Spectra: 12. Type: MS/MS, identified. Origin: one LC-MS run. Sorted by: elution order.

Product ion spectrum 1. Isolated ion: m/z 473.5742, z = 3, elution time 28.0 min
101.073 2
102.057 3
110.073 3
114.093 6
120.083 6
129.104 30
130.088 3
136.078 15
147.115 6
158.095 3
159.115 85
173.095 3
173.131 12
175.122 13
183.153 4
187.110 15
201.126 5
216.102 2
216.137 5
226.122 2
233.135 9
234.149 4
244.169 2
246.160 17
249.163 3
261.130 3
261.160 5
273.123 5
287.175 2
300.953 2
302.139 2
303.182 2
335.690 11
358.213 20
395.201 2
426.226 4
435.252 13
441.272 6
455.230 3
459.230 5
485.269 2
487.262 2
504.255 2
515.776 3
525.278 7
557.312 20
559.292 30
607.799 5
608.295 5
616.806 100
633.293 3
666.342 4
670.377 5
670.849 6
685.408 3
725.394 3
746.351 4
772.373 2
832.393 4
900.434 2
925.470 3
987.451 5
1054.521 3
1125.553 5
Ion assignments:
101.073 → immonium Q
102.057 → immonium E
158.095 → y_1-NH3
159.115 → a_2
173.131 → internal-SI-CO
175.122 → y_1
187.110 → b_2
201.126 → internal-SI
246.160 → y_2
302.139 → b_3
395.201 → y_6++
459.230 → y_7++
515.776 → y_8++
559.292 → y_9++
607.799 → y_10-H2O++
608.295 → y_10-NH3++
616.806 → y_10++
633.293 → y_5
666.342 → y_11++
772.373 → y_6-NH3
900.434 → y_7-NH3
Putative peptide: SVDSIQREEEAR (99%)
Modified residues: none | Chemical formula: C56H95N19O24 | Error: +14.8 ppm | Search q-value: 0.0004

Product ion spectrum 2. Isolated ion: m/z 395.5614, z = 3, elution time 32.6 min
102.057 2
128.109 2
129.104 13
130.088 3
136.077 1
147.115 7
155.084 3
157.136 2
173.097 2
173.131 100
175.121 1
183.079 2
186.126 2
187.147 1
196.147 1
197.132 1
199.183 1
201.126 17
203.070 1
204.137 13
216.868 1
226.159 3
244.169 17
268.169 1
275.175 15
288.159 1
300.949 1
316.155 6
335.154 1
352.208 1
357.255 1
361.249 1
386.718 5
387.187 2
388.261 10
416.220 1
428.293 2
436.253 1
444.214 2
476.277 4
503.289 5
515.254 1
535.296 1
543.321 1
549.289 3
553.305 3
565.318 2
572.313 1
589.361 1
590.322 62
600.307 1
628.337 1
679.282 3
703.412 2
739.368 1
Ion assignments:
102.057 → a_1
129.104 → y_1-H2O
130.088 → y_1-NH3
147.115 → y_1
173.097 → a_2
183.079 → b_2-H2O
226.159 → y_2-H2O
244.169 → y_2
357.255 → y_3
428.293 → y_4
436.253 → y_8++
543.321 → y_5
553.305 → b_5-H2O
739.368 → b_7-H2O
Putative peptide: EAIKEADAIPK (90%)
Modified residues: none | Chemical formula: C52H89N13O18 | Error: +14.8 ppm | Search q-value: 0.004

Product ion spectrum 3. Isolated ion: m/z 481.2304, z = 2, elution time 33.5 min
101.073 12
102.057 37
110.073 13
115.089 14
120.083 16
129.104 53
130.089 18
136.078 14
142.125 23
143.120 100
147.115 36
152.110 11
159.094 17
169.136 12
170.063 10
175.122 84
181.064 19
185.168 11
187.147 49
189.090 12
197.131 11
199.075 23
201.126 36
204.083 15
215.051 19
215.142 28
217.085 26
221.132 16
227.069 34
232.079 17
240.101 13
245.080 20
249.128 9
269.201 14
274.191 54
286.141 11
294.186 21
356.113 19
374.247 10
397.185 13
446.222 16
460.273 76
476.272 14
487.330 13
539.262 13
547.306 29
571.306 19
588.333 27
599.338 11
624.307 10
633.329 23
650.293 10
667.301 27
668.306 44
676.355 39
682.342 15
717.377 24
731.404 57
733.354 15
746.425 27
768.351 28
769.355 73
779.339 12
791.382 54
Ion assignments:
101.073 → immonium Q
102.057 → a_1
159.094 → immonium W
175.122 → y_1
217.085 → a_2
227.069 → b_2-H2O
245.080 → b_2
274.191 → y_2
356.113 → b_3-H2O
460.273 → y_3
571.306 → y_4-NH3
588.333 → y_4
717.377 → y_5
Putative peptide: EDEQWVR (99%)
Modified residues: none | Chemical formula: C41H60N12O15 | Error: +16.8 ppm | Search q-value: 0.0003

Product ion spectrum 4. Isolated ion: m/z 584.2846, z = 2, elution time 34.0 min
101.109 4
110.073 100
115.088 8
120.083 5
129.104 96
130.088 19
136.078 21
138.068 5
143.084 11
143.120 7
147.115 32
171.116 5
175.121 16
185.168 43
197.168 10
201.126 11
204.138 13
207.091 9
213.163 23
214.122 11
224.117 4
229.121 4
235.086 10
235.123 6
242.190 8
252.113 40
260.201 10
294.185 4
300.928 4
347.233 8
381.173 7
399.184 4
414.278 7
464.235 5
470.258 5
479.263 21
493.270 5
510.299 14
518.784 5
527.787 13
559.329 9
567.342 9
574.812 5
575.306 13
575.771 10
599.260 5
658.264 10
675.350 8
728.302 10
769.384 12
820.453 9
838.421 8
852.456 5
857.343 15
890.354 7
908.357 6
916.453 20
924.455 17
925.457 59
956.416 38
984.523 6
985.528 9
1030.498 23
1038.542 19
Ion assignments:
101.109 → immonium K
110.073 → immonium H
120.083 → immonium F
129.104 → y_1-H2O
130.088 → y_1-NH3
136.078 → immonium Y
147.115 → y_1
224.117 → a_2
235.086 → b_2-NH3
242.190 → y_2-H2O
252.113 → b_2
260.201 → y_2
347.233 → y_3
381.173 → b_3-H2O
399.184 → b_3
493.270 → y_4-NH3
510.299 → y_4
575.771 → precursor-NH3++
658.264 → b_6
769.384 → y_7
890.354 → b_8-H2O
916.453 → y_8
1030.498 → y_9
Putative peptide: HNFGSDYSLK (99%)
Modified residues: none | Chemical formula: C52H74N14O17 | Error: +16.3 ppm | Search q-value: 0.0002

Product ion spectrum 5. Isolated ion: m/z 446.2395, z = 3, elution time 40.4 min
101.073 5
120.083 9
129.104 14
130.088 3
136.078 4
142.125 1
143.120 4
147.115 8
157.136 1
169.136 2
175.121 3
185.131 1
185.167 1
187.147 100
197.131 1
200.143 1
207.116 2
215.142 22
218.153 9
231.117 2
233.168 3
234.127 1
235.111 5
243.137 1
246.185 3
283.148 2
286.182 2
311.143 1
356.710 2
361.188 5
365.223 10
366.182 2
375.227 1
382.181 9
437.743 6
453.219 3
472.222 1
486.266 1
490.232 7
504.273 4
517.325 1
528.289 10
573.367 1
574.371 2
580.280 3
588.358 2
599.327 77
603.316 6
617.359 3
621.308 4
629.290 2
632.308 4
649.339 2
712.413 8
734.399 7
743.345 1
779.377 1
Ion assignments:
175.121 → y_1
361.188 → y_3
366.182 → b_3
437.743 → y_8++
472.222 → y_4-H2O
486.266 → y_9++
490.232 → y_4
603.316 → y_5
621.308 → b_6
734.399 → b_7
Putative peptide: LHDPTGIIEGER (90%)
Modified residues: none | Chemical formula: C57H93N17O20 | Error: +13.7 ppm | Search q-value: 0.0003

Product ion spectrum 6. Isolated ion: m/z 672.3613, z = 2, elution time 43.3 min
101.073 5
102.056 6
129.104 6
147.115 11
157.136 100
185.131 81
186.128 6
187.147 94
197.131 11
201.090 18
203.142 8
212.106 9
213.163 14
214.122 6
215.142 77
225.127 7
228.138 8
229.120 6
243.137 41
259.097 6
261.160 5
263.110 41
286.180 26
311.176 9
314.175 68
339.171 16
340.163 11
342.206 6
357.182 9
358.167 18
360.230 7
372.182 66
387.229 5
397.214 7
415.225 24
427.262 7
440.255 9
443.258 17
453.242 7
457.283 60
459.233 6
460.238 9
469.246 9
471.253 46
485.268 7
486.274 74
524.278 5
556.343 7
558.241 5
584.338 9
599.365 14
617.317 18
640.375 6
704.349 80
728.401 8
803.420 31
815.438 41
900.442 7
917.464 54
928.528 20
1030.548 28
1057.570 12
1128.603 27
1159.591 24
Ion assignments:
102.056 → immonium E
129.104 → y_1-H2O
147.115 → y_1
157.136 → a_2
185.131 → b_2
186.128 → internal-NV-CO
212.106 → internal-PN
214.122 → internal-NV
215.142 → internal-IE-CO
225.127 → internal-IE-H2O
228.138 → internal-LN
243.137 → internal-IE
286.180 → a_3
311.176 → internal-PNV
314.175 → b_3
339.171 → internal-ELN-H2O
357.182 → internal-ELN
360.230 → y_3
427.262 → b_4
440.255 → y_4-NH3
457.283 → y_4
459.233 → y_8++
524.278 → b_5-NH3
617.317 → y_5
640.375 → b_6
704.349 → y_6
803.420 → y_7
900.442 → y_8-NH3
917.464 → y_8
1030.548 → y_9
1159.591 → y_10
Putative peptide: AIELNVSC(cam)PNVK (99%)
Modified residues: carbamidomethylation on C8 | Chemical formula: C57H98N16O19S | Error: +12.3 ppm | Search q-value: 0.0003

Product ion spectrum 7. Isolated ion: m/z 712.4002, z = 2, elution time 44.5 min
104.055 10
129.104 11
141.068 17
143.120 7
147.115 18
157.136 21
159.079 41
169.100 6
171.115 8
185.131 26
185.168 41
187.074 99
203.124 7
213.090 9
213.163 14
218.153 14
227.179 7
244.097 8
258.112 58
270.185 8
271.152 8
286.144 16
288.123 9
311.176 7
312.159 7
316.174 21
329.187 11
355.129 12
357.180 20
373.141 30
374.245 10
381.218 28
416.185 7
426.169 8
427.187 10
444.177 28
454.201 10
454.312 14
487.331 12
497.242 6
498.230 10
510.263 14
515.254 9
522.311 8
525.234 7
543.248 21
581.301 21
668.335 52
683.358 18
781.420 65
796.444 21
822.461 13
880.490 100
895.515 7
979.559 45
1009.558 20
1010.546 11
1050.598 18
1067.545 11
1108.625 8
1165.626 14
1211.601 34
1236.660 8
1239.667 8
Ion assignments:
104.055 → immonium M
129.104 → y_1-H2O
147.115 → y_1
157.136 → a_2
185.131 → b_2
316.174 → b_3
683.358 → y_6
796.444 → y_7
895.515 → y_8
1009.558 → y_9
1108.625 → y_10
1239.667 → y_11
Putative peptide: AIMVNVLGQHVDK (99%)
Modified residues: none | Chemical formula: C62H106N18O18S | Error: +14.4 ppm | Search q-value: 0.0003
Probable co-eluting peptide: GEADAVVLSAEYAK (2+), giving b_2 187.074, y_2 218.153, b_3 258.112, b_4 373.141, y_3 381.218, b_5 444.177, y_4 510.263, b_6 543.248, y_5 581.301, y_6 668.335, y_7 781.420, y_8 880.490, y_9 979.559, y_10 1050.598, y_11 1165.626, y_12 1236.660

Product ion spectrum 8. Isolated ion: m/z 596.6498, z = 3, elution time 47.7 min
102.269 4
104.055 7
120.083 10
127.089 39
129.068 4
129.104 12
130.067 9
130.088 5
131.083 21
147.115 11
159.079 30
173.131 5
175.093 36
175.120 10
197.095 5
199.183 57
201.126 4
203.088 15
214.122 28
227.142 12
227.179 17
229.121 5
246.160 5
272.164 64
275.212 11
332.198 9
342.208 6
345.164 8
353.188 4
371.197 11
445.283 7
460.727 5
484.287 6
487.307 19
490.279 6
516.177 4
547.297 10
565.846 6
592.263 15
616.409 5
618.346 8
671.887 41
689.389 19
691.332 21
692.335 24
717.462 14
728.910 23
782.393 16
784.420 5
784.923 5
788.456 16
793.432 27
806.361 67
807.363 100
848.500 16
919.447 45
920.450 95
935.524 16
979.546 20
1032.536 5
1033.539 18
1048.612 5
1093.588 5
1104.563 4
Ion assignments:
104.055 → immonium M
120.083 → immonium F
129.104 → y_1-H2O
130.088 → y_1-NH3
147.115 → y_1
175.093 → a_2
201.126 → y_2-NH3
203.088 → b_2
332.198 → y_4
445.283 → y_5
565.846 → y_11++
671.887 → y_13++
728.910 → y_14++
784.420 → y_15-H2O++
784.923 → y_15-NH3++
793.432 → y_15++
Putative peptide: AMENPDRPFTAIIGGAK (90%)
Modified residues: none | Chemical formula: C78H126N22O24S | Error: +13.4 ppm | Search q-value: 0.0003

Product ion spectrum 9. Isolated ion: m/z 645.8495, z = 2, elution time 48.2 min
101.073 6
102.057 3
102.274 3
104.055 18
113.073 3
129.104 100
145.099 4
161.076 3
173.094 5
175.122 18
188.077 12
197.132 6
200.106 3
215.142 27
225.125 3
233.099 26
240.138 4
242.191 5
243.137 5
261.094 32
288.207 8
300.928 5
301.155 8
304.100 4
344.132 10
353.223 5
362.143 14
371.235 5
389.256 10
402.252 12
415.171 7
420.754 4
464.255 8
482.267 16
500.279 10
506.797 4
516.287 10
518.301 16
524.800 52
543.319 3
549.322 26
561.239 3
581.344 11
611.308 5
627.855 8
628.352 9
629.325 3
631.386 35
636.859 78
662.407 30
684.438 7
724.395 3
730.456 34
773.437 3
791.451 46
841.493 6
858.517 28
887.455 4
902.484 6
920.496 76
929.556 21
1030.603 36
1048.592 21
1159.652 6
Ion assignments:
101.073 → immonium Q
102.057 → immonium E
104.055 → immonium M
175.122 → y_1
233.099 → a_2
261.094 → b_2
288.207 → y_2
301.155 → internal-TAQ
344.132 → b_3-H2O
362.143 → b_3
389.256 → y_3
415.171 → b_4-H2O
420.754 → y_7-H2O++
506.797 → y_9-H2O++
518.301 → y_4
561.239 → b_5
631.386 → y_5
730.456 → y_6
841.493 → y_7-NH3
858.517 → y_7
929.556 → y_8
1030.603 → y_9
1159.652 → y_10
Putative peptide: METAQVLETIR (99%)
Modified residues: none | Chemical formula: C54H95N15O19S | Error: +15.1 ppm | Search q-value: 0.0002
Probable co-eluting peptide: ELKEELFNLR (2+), giving b_2 243.137, b_3 371.235, y_3 402.252, b_4 500.279, y_4 549.322, b_5 629.325, y_5 662.407, y_6 791.451, y_7 920.496, y_8 1048.592

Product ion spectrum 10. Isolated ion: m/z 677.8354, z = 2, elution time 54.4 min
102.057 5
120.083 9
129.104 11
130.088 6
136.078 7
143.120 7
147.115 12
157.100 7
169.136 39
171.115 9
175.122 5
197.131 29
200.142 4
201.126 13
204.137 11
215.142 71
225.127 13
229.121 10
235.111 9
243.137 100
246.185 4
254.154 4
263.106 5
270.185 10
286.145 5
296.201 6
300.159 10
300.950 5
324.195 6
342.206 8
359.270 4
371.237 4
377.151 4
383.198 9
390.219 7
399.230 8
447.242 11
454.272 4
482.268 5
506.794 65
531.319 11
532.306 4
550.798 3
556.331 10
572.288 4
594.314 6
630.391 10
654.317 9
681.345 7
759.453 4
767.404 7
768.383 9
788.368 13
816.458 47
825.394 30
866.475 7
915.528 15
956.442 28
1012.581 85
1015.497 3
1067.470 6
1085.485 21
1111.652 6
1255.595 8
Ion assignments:
102.057 → immonium E
120.083 → immonium F
129.104 → a_2
130.088 → y_1-NH3
147.115 → y_1
157.100 → b_2
204.137 → y_2
270.185 → b_3
300.159 → internal-GIE
371.237 → a_4
390.219 → y_3
399.230 → b_4
447.242 → y_4
594.314 → y_5
681.345 → y_6
768.383 → y_7
825.394 → y_8
956.442 → y_9
1067.470 → y_10-H2O
1085.485 → y_10
1255.595 → y_12
Putative peptide: VGIEMGSSFGWGK (99%)
Modified residues: none | Chemical formula: C61H91N15O18S | Error: +12.9 ppm | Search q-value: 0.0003
Probable co-eluting peptide: EIVPVGEVGDLVK (2+), giving b_2 243.137, y_2 246.185, b_3 342.206, y_3 359.270, y_5 531.319, y_6 630.391, y_8 816.458, y_9 915.528, y_10 1012.581, y_11 1111.652

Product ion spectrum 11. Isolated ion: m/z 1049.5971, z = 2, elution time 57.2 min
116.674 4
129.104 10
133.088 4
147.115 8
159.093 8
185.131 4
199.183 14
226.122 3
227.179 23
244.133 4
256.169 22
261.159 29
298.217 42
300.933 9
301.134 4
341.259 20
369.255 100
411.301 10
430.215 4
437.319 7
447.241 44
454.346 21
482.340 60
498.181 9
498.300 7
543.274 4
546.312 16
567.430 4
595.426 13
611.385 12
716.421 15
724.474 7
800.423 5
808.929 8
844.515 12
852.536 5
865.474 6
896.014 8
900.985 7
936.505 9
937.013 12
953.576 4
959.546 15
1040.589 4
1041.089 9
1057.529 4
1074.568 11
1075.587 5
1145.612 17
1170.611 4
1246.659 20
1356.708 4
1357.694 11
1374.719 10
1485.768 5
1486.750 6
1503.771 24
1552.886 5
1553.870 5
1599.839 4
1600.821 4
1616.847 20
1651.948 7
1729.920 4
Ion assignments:
129.104 → y_1-H2O
147.115 → y_1
159.093 → immonium W
185.131 → internal-LA
199.183 → a_2
227.179 → b_2
244.133 → y_2-NH3
256.169 → internal-LAA
261.159 → y_2
298.217 → b_3
301.134 → internal-WN
341.259 → a_4
369.255 → b_4
430.215 → y_3-NH3
447.241 → y_3
454.346 → a_5
482.340 → b_5
546.312 → y_4
567.430 → a_6
595.426 → b_6
716.421 → y_6
724.474 → b_7
800.423 → y_14-NH3++
808.929 → y_14++
844.515 → y_7
852.536 → b_8
865.474 → y_15++
900.985 → y_16++
936.505 → y_17++
937.013 → y_17++ M+1
953.576 → b_9
959.546 → y_8
1040.589 → precursor-H2O++
1041.089 → precursor-NH3++
1074.568 → y_9
1145.612 → y_10
1246.659 → y_11
1356.708 → y_12-H2O
1357.694 → y_12-NH3
1374.719 → y_12
1485.768 → y_13-H2O
1486.750 → y_13-NH3
1503.771 → y_13
1552.886 → b_15
1599.839 → y_14-NH3
1616.847 → y_14
1651.948 → b_16
1729.920 → y_15
Putative peptide: LLAAIIEQTADDKGLVWNK (99%)
Modified residues: none | Chemical formula: C95H156N24O29 | Error: +15.5 ppm | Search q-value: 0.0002

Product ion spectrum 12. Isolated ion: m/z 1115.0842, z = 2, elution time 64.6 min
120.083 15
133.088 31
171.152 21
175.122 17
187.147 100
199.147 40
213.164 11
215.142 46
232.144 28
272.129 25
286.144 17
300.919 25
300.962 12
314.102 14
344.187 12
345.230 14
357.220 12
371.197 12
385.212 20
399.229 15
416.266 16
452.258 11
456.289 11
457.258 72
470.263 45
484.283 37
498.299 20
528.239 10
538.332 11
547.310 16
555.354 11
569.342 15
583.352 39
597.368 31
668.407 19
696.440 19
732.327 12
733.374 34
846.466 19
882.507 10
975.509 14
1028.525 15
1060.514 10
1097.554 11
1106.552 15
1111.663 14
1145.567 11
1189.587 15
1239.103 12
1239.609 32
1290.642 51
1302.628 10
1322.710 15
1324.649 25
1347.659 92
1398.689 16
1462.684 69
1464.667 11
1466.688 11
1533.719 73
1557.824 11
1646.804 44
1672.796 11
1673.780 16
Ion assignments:
171.152 → a_2
175.122 → y_1
199.147 → b_2
232.144 → y_2
272.129 → internal-VGD
286.144 → internal-GDI
345.230 → y_3
371.197 → internal-VVGD
385.212 → internal-VGDI
399.229 → internal-GDIL
416.266 → y_4
452.258 → b_5-H2O
470.263 → b_5
547.310 → y_5
555.354 → a_6
583.352 → b_6
696.440 → b_7
733.374 → y_7
846.466 → y_8
882.507 → b_9
975.509 → y_9
1106.552 → y_10
1290.642 → y_12
1347.659 → y_13
1462.684 → y_14
1533.719 → y_15
1646.804 → y_16
Putative peptide: VVVGDILADGPSMELGEMALGR (99%)
Modified residues: none | Chemical formula: C95H161N25O32S2 | Error: +16.0 ppm | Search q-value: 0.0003

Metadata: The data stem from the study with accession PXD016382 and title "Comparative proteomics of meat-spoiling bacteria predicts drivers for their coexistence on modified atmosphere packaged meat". Sample conditions: material: bacterial cells; medium: meat simulation medium; time: exponential growth phase. Enzymatic digestion was performed using trypsin. MS2 spectra: HCD, acquired on Q Exactive HF-X.